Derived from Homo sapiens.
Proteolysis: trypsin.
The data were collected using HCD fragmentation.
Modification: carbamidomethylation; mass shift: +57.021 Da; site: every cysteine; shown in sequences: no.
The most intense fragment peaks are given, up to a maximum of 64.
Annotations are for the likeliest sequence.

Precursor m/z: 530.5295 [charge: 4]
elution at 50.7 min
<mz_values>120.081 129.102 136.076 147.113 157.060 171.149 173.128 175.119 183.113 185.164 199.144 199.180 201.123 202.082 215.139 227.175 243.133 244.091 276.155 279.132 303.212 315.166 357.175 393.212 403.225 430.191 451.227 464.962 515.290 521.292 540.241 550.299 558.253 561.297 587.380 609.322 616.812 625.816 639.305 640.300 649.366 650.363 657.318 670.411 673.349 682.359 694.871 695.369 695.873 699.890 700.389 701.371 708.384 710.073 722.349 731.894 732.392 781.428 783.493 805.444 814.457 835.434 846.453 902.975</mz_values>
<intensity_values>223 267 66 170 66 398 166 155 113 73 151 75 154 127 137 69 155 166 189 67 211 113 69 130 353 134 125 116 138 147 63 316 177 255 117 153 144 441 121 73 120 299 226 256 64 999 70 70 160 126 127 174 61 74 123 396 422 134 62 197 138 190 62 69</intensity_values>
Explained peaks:
147.113  y1 +K
276.155  y2 +E
561.297  y9 2+
625.816  y10 2+ +E
682.359  y11 2+ +L
731.894  y12 2+ +V
781.428  y13 2+ +V
521.292  y13 3+
902.975  y15 2+ +DQ
202.082  b2 +NS
315.166  b3 +L
430.191  b4 +D
558.253  b5 +Q
657.318  b6 +V
129.102  y1-H2O
616.812  y10-H2O 2+
650.363  y11-CH4SO 2+
673.349  y11-H2O 2+
699.890  y12-CH4SO 2+
540.241  b5-H2O
639.305  b6-H2O
640.300  b6-NH3
357.175  int. LDQ
700.389  y12-CH4SO 2+ 13C
732.392  y12 2+ 13C
Top hit: NSLDQVVLEVM(ox)DKVKEEK, firm, 99%
PTMs: oxidation on M11
Formula: C90H155N23O33S
Calculated monoisotopic mass: 2118.0878 Da
Error: +0.5 ppm
Intensity explained: 49%
Backbone bonds with an ion: 10 of 17
Protein match: Protein TESPA1 (TESPA1, A2RU30)
Species: Homo sapiens
Observed mass: 2118.089 Da
Residues whose order the peaks leave open: N1-S2, V10-E16